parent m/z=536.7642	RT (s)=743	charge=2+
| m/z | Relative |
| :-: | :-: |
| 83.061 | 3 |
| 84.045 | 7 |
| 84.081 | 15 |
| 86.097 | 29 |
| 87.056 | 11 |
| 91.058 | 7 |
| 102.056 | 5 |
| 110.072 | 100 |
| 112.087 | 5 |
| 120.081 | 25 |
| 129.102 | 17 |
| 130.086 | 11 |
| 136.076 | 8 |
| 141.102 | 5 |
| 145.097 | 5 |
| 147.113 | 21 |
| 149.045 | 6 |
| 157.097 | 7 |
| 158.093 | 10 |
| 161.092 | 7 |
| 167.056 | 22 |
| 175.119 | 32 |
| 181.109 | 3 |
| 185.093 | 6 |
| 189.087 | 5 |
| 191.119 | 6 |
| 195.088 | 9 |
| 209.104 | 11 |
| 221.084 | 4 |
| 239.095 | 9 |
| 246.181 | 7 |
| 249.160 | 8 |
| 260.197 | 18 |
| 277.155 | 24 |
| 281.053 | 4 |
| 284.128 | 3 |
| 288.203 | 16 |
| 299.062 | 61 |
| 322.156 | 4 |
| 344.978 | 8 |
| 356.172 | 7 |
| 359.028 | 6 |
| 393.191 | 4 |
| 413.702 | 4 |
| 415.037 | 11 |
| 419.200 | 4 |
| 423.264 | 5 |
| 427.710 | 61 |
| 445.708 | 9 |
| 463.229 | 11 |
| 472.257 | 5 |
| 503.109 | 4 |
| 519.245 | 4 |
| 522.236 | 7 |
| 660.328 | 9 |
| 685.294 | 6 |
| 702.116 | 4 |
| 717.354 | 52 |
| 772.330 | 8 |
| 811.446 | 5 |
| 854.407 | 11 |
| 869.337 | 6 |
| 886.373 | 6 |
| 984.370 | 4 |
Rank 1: FAHGENELR
Estimated confidence: 99%
PTMs: none
Formula: C46H69N15O15
Explained intensity: 52%
Backbone bonds with an ion: 6 of 8
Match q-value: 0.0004
Stretches of unproven order: E5-E7
Fragment ions:
84.045: E-H2O immonium
86.097: L/I immonium
87.056: N immonium
102.056: E immonium
110.072: H immonium
112.087: R-NH3 immonium
120.081: F immonium
158.093: y1-NH3
175.119: y1
181.109: int AH-CO
191.119: a2
195.088: int HG
209.104: int AH
288.203: y2
322.156: y5-NH3++
356.172: b3
419.200: y7-NH3++
427.710: y7++
463.229: y8++
660.328: y5
717.354: y6
854.407: y7
Further peaks fit a co-eluting peptide: TSNSYEMSR, 2+, precursor 537.73. Ions: b2 189.087, y3 393.191, y4 522.236, y5 685.294, y6 772.330, y7 886.373

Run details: Protease for the digest: trypsin. The data were collected using HCD fragmentation.